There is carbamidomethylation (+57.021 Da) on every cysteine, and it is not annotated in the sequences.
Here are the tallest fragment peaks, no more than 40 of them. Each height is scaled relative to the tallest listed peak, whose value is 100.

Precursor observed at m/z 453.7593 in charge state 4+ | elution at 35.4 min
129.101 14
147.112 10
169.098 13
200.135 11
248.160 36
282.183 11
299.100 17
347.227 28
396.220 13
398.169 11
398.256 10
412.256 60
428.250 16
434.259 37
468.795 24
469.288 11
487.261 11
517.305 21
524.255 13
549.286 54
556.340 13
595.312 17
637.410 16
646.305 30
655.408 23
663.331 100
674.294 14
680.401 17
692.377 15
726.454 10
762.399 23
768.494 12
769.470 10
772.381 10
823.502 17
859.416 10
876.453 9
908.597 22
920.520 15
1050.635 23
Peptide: KGELKVPAINVNDSVTK
Probability: 99%
Chemical formula: C79H138N22O26; Monoisotopic mass: 1811.0153 Da; Error: -3.9 ppm; Share of listed intensity explained: 73%; Neutral mass: 1811.008 Da; Stretches of unproven order: K1-L4, P7-A8
Matched peaks: 129.10 y1-H2O, 147.11 y1, 169.10 b2-NH3, 248.16 y2, 282.18 internal PAI, 347.23 y3, 396.22 internal PAIN, 412.26 b8^2, 428.25 b4, 434.26 y4, 468.80 b9^2, 517.31 b10-NH3^2, 549.29 y5, 556.34 b5, 637.41 b6-H2O, 646.31 y6-NH3, 655.41 b6, 663.33 y6, 762.40 y7, 823.50 b8, 859.42 y8-NH3, 876.45 y8, 1050.64 b10

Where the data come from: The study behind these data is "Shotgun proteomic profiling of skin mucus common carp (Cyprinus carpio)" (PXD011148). Origin (species): Cyprinus carpio. Sample conditions: material: skin mucus; treatment: Ichthyophthirius multifiliis exposure by cohabitation; time: 9 days post-exposure; group: exposed 9 days. The enzyme used for digestion was trypsin. The measurements were made on TripleTOF 5600.